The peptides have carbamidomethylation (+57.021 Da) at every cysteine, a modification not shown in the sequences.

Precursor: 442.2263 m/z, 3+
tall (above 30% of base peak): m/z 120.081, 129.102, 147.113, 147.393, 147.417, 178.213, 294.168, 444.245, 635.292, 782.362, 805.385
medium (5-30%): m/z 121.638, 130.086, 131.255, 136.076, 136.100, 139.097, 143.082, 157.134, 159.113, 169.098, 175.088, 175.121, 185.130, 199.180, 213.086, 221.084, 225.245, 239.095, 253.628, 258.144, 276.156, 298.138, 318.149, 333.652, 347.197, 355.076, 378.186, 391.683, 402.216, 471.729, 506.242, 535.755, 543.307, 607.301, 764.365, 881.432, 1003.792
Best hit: RHPDEFVPAEK (prob. 99%)
Chemical formula: C59H89N17O18
Precursor mass error: -0.1 ppm
Intensity explained: 59%
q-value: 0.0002
Protein match: Titin isoform X1 (LOC113495447, A0A7E5VNR1)
Residues: 1645-1655
Protein's organism: Trichoplusia ni
Residues the ladder does not order: R1-H2, P3-D4
Peaks accounted for:
120.081,Imm-F
129.102,y1-H2O+
130.086,y1-NH3+
147.113,y1+
169.098,int(PA)
213.086,int(PD)
253.628,b4++
258.144,y2-H2O+
276.156,y2+
294.168,b2+
298.138,int(PAE)
318.149,b5++
347.197,y3+
391.683,b6++
444.245,y4+
506.242,b4+
543.307,y5+
607.301,a5+
635.292,b5+
782.362,b6+
881.432,b7+

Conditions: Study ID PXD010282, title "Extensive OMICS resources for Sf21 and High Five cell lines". Organisms in this study: Spodoptera frugiperda and Trichoplusia ni. The sample: strain: High Five; material: cells; extract: tryptic peptides, high pH reversed-phase prefractionated; method: MaxQuant Andromeda peak list, HCD FTMS. Cleavage enzyme: trypsin. Where isotope peaks gave a fragment's charge, it was converted to its singly charged m/z.